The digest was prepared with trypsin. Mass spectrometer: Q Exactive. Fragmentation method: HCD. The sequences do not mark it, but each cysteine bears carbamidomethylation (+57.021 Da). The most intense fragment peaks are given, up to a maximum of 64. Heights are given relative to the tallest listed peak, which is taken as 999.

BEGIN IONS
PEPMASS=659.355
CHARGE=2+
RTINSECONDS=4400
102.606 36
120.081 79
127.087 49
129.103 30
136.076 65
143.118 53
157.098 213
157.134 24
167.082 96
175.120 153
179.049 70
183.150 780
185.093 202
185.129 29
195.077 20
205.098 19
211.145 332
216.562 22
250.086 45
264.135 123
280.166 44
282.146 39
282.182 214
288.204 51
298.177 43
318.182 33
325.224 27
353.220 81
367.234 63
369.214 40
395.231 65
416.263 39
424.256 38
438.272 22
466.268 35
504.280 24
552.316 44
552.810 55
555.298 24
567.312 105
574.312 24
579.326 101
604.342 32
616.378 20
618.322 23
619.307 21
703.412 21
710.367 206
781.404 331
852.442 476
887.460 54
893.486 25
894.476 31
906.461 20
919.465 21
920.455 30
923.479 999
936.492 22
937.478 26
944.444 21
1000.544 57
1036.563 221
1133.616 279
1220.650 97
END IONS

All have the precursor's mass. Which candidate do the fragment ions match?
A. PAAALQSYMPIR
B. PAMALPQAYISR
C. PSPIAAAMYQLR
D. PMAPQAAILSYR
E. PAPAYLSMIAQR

Choice C (PSPIAAAMYQLR). Series b and y, matched ions: 6 for A, 2 for B, 16 for C, 3 for D and 2 for E.

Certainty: near certain
What each peak is: y8 at 923.479, int. PI-CO at 183.150, y7 at 852.442, int. PI at 211.145, y6 at 781.404, y10 at 1133.616, y9 at 1036.563, int. PIA at 282.182, a2 at 157.098, y5 at 710.367, b2 at 185.093, y1 at 175.120, b3-H2O at 264.135, y10²⁺ at 567.312, y4 at 579.326, y11 at 1220.650, b2-H2O at 167.082, int. PIAA at 353.220, Imm-Y at 136.076, b4 at 395.231, a4 at 367.234, y2 at 288.204, int. SPI-H2O at 280.166, int. SPI at 298.177, int. SPIA at 369.214, y3 at 416.263, b3 at 282.146, int. PIAAA at 424.256, b5 at 466.268, int. IA at 185.129, int. IA-CO at 157.134, int. PIAAAM at 555.298, a5 at 438.272, y8-NH3 at 906.461